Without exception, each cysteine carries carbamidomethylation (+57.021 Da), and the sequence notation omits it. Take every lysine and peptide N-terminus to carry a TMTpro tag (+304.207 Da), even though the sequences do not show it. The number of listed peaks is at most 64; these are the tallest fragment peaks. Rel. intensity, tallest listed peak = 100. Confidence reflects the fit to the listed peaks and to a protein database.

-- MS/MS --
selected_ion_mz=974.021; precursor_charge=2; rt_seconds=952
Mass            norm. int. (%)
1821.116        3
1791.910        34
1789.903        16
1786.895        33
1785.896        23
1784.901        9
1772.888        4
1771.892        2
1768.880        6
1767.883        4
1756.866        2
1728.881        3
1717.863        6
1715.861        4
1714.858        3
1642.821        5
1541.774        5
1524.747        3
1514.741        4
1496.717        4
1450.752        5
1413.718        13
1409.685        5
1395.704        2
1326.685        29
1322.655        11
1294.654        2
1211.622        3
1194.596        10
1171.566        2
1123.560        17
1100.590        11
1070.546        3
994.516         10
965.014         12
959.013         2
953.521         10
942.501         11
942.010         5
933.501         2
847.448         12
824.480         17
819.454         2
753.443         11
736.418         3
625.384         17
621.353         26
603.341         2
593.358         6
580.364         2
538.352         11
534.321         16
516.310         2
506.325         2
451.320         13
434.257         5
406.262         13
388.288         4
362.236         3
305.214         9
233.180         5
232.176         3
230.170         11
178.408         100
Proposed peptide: TQSPEFEAQSSK
Match confidence: 99%
Modified residues: only the fixed ones; Elemental formula: C72[13C]14H137N17[15N]4O29; Intensity explained: 49%; Backbone bonds with an ion: 10 of 11; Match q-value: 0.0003; Source protein: Zinc finger protein 768 (ZNF768, Q9H5H4); Residues the ladder does not order: P4-E5
Annotated peaks: intact tag = 305.214, b_1 = 406.262, y_1 = 451.320, a_2 = 506.325, b_2-H2O = 516.310, b_2 = 534.321, y_2 = 538.352, a_3 = 593.358, b_3-H2O = 603.341, b_3 = 621.353, y_3 = 625.384, y_4-NH3 = 736.418, y_4 = 753.443, a_5 = 819.454, y_5 = 824.480, b_5 = 847.448, y_6 = 953.521, precursor-H2O 2+ = 965.014, b_6 = 994.516, y_7 = 1100.590, b_7 = 1123.560, b_8 = 1194.596, y_8-H2O = 1211.622, a_9 = 1294.654, b_9 = 1322.655, y_9 = 1326.685, y_10-H2O = 1395.704, b_10 = 1409.685, y_10 = 1413.718, b_11 = 1496.717, y_11-NH3 = 1524.747, y_11 = 1541.774

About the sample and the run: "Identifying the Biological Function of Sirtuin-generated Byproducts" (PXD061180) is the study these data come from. The biological material was derived from Homo sapiens. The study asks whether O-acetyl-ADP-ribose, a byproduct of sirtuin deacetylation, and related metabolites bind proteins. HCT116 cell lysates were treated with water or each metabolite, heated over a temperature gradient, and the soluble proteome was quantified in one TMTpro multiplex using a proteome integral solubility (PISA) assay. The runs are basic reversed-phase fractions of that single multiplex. The sample: strain: HCT116; material: cell lysate; extract: soluble fraction after 48-58 °C heat gradient; multiplexed treatments: water control, O-acetyl-ADP-ribose, ADP-ribose, nicotinamide, NAD, AMP (1 mM each). Proteolysis: trypsin. Precursors were fragmented using HCD; instrument: Orbitrap Fusion Lumos.